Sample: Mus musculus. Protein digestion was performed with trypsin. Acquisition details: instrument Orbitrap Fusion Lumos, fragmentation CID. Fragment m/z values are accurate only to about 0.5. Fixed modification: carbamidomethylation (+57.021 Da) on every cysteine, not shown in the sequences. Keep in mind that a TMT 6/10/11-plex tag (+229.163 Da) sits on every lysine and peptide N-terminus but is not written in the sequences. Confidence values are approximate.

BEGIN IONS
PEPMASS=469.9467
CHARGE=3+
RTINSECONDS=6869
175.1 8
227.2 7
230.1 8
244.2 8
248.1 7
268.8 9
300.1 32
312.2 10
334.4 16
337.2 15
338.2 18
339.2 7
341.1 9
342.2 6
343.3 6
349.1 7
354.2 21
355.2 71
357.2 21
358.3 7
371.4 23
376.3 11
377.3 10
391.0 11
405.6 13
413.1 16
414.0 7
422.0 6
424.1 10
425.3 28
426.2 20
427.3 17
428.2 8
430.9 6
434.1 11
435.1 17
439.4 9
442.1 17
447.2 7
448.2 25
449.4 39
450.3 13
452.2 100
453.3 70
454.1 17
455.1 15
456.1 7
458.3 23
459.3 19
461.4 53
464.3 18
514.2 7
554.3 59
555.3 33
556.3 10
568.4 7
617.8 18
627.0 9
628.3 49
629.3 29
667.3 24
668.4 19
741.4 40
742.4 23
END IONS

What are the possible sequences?
* LGGGNLLELHR [0.99]

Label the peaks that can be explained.
y1 175.1, y2 312.2, y5(2+) 334.4, b1 343.3, b6(2+) 371.4, y6(2+) 391.0, y3 425.3, y7(2+) 448.2, b4 514.2, y4 554.3, b10(2+) 617.8, b5 628.3, y5 667.3, b6 741.4, b6 iso1 742.4

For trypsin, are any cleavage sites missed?
Missed cleavages: none.

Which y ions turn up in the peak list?
y1, y2, y3, y4, y5, y6 and y7.

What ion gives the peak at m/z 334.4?
m/z 334.4 is assigned as y5(2+), that is, the last 5 residues (LELHR), charge 2+.